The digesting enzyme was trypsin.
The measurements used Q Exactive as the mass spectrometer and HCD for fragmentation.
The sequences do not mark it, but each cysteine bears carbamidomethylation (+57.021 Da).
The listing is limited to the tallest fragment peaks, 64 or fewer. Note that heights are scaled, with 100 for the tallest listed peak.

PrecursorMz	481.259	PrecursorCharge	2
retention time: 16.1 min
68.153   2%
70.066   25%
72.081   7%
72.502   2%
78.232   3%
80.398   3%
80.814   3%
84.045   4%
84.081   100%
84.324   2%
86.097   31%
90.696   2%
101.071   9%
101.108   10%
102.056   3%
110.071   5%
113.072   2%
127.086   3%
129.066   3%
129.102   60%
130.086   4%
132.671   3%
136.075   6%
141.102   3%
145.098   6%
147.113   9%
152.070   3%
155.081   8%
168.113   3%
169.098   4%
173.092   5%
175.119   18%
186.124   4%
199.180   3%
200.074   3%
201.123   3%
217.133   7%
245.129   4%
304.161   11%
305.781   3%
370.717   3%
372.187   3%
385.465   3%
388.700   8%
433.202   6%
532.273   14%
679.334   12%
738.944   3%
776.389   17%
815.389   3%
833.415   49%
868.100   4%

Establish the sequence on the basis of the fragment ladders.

Precursor: m/z 481.259; charge: 2+; neutral mass: 960.503 Da.

From the C-terminus, the y series, with water plus one proton (19.018) as its origin:
y1 175.119: +156.101 = R
y2 304.161: +129.042 = E
y3 433.202: +129.041 = E
y4 532.273: +99.071 = V
y5 679.334: +147.061 = F
y6 776.389: +97.055 = P
y7 833.415: +57.026 = G
Interval from the last y ion to the full peptide (MH+): 128.10 = K

The matched sequence, KGPFVEER, has a theoretical mass of 960.503 Da.

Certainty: 0.99
What each peak is: 70.07 (imm. P) | 72.08 (imm. V) | 84.05 (imm. E-H2O) | 84.08 (imm. K-NH3) | 101.11 (a1) | 102.06 (imm. E) | 168.11 (b2-H2O) | 169.10 (b2-NH3) | 175.12 (y1) | 186.12 (b2) | 304.16 (y2) | 388.70 (y6++) | 433.20 (y3) | 532.27 (y4) | 679.33 (y5) | 776.39 (y6) | 833.42 (y7)